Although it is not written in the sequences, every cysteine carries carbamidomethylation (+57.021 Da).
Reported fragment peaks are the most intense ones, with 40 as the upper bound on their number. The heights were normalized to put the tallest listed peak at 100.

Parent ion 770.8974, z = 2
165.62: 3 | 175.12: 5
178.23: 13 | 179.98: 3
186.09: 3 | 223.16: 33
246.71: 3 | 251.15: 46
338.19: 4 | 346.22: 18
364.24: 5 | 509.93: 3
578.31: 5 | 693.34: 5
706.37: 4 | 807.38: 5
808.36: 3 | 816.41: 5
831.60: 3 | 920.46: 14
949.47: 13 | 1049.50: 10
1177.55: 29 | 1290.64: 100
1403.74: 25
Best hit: HLLQELNDFAGQR (0.99)
Modified residues: none
Calculated mass: 1539.7794 Da
Mass error: +0.6 ppm
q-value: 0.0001
Protein: Formin-binding protein 1-like isoform X1 (LOC113492563, A0A7E5VC50)
Fragment ions:
165.62: 3 = none | 175.12: 5 = y(1)
178.23: 13 = none | 179.98: 3 = none
186.09: 3 = internal-GQ | 223.16: 33 = a(2)
246.71: 3 = none | 251.15: 46 = b(2)
338.19: 4 = none | 346.22: 18 = b(3)-H2O
364.24: 5 = b(3) | 509.93: 3 = none
578.31: 5 = y(5) | 693.34: 5 = y(6)
706.37: 4 = none | 807.38: 5 = y(7)
808.36: 3 = none | 816.41: 5 = none
831.60: 3 = none | 920.46: 14 = y(8)
949.47: 13 = none | 1049.50: 10 = y(9)
1177.55: 29 = y(10) | 1290.64: 100 = y(11)
1403.74: 25 = y(12)

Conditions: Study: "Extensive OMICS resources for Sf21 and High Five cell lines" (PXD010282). The study's record names Spodoptera frugiperda and Trichoplusia ni. The proteins were cleaved with trypsin. Multiply charged fragments may be listed at their singly charged m/z, since the data were charge-deconvoluted.